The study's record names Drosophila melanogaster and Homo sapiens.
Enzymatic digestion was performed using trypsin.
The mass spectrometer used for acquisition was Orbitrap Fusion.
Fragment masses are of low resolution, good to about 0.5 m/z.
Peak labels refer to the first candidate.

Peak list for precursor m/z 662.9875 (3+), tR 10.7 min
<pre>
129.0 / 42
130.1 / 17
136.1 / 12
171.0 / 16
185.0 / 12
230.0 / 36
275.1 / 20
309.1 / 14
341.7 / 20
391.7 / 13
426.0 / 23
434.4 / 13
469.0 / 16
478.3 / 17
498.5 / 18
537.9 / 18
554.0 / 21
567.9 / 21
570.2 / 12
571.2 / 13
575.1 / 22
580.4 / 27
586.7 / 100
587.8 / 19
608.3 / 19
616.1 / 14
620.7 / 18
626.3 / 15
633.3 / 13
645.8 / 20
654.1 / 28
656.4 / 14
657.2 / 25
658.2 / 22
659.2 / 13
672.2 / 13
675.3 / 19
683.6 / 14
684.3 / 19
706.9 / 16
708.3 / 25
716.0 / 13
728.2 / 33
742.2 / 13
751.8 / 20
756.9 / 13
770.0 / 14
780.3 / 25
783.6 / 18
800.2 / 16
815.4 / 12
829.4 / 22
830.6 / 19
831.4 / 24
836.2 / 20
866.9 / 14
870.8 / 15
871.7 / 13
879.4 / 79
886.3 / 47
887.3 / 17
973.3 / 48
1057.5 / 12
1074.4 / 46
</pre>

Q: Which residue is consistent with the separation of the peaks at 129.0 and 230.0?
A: A difference of 101.0 is observed; it matches threonine (T), residue mass 101.0.

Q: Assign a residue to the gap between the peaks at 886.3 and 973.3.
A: The difference is 87.0, which corresponds to serine (S), residue mass 87.0.

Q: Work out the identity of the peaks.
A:
275.1,y3
570.2,y6
728.2,y8
829.4,y9
886.3,y10
973.3,y11
1074.4,y12
537.9,y12 2+
708.3,y16 2+
751.8,y17 2+
780.3,y18 2+
879.4,y20 2+
586.7,y20 3+
129.0,b2
230.0,b3
800.2,b10
309.1,b4-H2O
887.3,y10 isotope

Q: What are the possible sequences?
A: GATPTGSGGNITSGTASSHAAGK [99%]

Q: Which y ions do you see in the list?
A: y3, y6, y8, y9, y10, y11, y12, y16, y17, y18 and y20.

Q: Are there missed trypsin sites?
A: None were missed.

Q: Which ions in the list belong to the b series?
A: b2, b3 and b10.

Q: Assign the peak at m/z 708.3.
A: Ion: y16 2+. m/z: 708.3. Corresponds to the last 16 residues (GGNITSGTASSHAAGK), charge 2+.